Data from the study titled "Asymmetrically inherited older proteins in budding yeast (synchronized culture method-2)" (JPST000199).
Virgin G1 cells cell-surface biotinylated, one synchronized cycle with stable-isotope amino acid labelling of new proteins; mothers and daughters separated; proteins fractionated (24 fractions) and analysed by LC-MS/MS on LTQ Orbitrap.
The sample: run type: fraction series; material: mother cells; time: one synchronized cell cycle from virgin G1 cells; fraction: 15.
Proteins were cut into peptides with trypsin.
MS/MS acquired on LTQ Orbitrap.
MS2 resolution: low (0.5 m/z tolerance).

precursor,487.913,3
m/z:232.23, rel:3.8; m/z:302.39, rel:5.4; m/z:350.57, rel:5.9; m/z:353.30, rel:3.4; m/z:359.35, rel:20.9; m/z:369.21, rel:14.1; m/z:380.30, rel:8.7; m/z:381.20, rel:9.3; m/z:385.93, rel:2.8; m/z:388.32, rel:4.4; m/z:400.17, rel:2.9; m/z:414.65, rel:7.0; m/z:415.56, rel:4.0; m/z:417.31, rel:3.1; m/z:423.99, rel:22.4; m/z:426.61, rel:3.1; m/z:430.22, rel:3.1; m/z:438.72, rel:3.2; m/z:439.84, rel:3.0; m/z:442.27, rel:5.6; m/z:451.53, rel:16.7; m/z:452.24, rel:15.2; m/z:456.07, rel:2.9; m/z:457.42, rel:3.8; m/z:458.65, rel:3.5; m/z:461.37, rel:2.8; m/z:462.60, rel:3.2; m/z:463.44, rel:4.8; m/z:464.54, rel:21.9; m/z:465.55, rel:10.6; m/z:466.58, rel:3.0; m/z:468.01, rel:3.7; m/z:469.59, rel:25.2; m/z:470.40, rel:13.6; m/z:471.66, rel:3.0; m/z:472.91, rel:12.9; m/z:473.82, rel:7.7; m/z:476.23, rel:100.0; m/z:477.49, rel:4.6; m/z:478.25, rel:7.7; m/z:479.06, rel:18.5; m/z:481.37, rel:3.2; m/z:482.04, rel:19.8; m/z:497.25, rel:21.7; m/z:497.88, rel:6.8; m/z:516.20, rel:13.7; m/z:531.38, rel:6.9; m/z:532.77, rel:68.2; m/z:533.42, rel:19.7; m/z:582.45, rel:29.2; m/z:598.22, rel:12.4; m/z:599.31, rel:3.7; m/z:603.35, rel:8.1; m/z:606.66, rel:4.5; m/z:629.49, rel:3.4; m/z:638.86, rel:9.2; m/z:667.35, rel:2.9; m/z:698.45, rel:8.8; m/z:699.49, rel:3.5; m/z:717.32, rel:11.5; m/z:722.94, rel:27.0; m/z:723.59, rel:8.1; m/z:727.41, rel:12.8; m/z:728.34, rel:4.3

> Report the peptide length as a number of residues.
13 residues long.

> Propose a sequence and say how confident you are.
- QGIVAFENSFHGR (confidence 99%)

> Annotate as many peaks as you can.
232.23 y2, 359.35 y6^2, 369.21 y3, 380.30 b4-18, 381.20 b4-17, 423.99 y7^2, 452.24 b5-17, 482.04 precursor-18^3, 497.25 y8^2, 516.20 y4, 532.77 y9^2, 582.45 y10^2, 603.35 y5, 638.86 y11^2, 667.35 y12^2, 717.32 y6, 727.41 b7-18, 728.34 b7-18 iso1

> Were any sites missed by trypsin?
No site was missed.